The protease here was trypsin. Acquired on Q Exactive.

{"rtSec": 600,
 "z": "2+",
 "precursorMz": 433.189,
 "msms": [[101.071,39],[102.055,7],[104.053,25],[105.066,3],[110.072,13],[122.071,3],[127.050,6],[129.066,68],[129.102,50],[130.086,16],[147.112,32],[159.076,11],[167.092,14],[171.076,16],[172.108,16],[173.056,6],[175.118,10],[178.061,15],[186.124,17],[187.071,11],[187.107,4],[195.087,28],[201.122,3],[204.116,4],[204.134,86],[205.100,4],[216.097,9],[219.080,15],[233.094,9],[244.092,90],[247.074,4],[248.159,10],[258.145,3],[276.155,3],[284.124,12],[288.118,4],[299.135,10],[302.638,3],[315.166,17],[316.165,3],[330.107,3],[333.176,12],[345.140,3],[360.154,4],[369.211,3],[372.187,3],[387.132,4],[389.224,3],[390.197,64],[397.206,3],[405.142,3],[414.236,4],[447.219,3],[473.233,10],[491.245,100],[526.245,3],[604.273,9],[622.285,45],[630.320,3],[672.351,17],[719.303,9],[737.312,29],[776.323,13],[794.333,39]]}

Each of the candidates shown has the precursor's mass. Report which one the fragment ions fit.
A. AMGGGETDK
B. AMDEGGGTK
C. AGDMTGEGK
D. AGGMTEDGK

Answer: C (AGDMTGEGK). How many b and y ions match? 2 for A, 3 for B, 10 for C and 5 for D.

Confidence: 99%
Ion assignments: 101.07 is a2+ | 102.06 is imm E | 104.05 is imm M | 129.07 is b2+ | 129.10 is y1-H2O+ | 130.09 is y1-NH3+ | 147.11 is y1+ | 159.08 is int. TG | 173.06 is int. GD | 186.12 is y2-H2O+ | 187.07 is int. GE | 187.11 is y2-NH3+ | 204.13 is y2+ | 205.10 is int. MT-CO | 216.10 is a3+ | 219.08 is int. DM-CO | 233.09 is int. MT | 244.09 is b3+ | 247.07 is int. DM | 288.12 is int. TGE | 302.64 is y6-H2O++ | 315.17 is y3-H2O+ | 333.18 is y3+ | 345.14 is int. TGEG | 360.15 is y7-H2O++ | 372.19 is y4-H2O+ | 390.20 is y4+ | 405.14 is int. GDMT | 473.23 is y5-H2O+ | 491.25 is y5+ | 604.27 is y6-H2O+ | 622.29 is y6+ | 719.30 is y7-H2O+ | 737.31 is y7+ | 776.32 is y8-H2O+ | 794.33 is y8+